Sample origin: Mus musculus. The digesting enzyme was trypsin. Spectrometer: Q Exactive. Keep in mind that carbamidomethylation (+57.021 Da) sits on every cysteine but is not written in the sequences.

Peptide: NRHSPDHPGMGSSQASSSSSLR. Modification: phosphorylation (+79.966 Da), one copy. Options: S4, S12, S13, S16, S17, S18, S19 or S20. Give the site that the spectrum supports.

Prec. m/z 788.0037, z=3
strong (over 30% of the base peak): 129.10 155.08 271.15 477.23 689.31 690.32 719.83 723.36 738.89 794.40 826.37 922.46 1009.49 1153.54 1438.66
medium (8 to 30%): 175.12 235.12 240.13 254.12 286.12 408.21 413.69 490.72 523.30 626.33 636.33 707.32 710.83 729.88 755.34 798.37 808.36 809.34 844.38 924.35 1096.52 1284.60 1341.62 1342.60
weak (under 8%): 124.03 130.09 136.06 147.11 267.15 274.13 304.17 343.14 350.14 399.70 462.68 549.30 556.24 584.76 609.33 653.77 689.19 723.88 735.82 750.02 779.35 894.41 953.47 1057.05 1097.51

The modification sits at S4, so the peptide is NRHS(+79.97)PDHPGMGSSQASSSSSLR. Putting the modification on S4 matches y15++ at 719.83, y12+ at 1153.54 and y15+ at 1438.66; putting it on S12 does not. Agreement with y15++ at 719.83, y12+ at 1153.54 and y15+ at 1438.66 is found for S4 but not for S13. When tested against y15++ at 719.83, y7+ at 723.36 and y8+ at 794.40, the placement at S4 holds and the placement at S16 does not.

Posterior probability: 0.99
Assigned peaks: 826.37 b7-H3PO4+, 477.23 b4-H3PO4+, 719.83 y15++, 723.36 y7+, 794.40 y8+, 1153.54 y12+, 1438.66 y15+, 689.31 b6-H3PO4+, 155.08 internal PG, 271.15 b2+, 1009.49 y10+, 922.46 y9+, 1096.52 y11+, 924.35 b7+, 1341.62 y14+, 175.12 y1+, 710.83 y15-H2O++, 490.72 b9-H3PO4++, 755.34 parent-H3PO4+++, 254.12 b2-NH3+, 235.12 internal HP, 636.33 y6+, 413.69 b7-H3PO4++, 408.21 b3+, 1284.60 y13+, 286.12 internal PGM, 584.76 b11-H3PO4++, 350.14 internal PDH, 556.24 b10-H3PO4++, 894.41 y18++, 549.30 y5+, 779.35 y16-H2O++, 735.82 b14-H3PO4++, 462.68 b7++, 343.14 internal PGMG